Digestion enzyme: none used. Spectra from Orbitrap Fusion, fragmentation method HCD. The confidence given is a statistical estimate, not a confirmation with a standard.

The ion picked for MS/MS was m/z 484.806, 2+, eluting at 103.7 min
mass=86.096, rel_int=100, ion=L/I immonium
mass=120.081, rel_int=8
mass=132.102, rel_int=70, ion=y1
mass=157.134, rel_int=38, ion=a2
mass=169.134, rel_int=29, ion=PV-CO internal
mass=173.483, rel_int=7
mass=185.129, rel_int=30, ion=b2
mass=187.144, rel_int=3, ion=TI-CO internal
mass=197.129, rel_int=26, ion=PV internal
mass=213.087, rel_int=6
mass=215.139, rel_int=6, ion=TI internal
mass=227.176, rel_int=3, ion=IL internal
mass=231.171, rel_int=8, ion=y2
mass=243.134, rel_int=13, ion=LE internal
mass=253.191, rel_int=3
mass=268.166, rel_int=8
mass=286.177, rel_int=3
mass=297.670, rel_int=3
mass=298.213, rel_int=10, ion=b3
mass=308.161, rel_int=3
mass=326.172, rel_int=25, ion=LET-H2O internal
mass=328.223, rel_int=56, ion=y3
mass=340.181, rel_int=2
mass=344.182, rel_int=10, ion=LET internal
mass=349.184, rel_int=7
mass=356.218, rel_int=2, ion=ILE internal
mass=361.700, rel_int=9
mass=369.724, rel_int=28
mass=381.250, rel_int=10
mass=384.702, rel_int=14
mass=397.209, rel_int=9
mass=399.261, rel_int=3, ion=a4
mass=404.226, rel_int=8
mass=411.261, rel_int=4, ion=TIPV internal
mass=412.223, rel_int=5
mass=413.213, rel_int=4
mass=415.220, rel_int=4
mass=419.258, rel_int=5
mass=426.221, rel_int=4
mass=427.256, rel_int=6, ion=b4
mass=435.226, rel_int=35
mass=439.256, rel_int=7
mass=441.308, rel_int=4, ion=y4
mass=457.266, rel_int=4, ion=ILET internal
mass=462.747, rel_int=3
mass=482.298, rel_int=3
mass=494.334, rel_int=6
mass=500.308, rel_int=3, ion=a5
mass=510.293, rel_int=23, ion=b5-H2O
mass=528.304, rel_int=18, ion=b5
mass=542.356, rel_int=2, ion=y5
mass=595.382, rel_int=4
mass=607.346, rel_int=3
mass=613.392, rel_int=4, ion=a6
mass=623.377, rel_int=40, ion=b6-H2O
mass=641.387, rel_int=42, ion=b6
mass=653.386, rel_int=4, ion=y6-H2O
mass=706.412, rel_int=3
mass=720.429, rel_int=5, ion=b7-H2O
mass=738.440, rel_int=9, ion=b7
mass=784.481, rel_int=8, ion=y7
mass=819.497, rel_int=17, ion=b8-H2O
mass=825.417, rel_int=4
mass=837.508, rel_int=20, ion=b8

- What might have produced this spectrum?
  AILETIPVL (0.99)

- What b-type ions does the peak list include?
  b2, b3, b4, b5, b6, b7 and b8.

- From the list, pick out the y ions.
  y1, y2, y3, y4, y5 and y7.

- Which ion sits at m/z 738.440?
  m/z 738.440 = b7; the first 7 residues (AILETIP), charge 1+.

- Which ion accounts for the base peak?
  That peak, m/z 86.096, is L/I immonium: the immonium ion of leucine or isoleucine.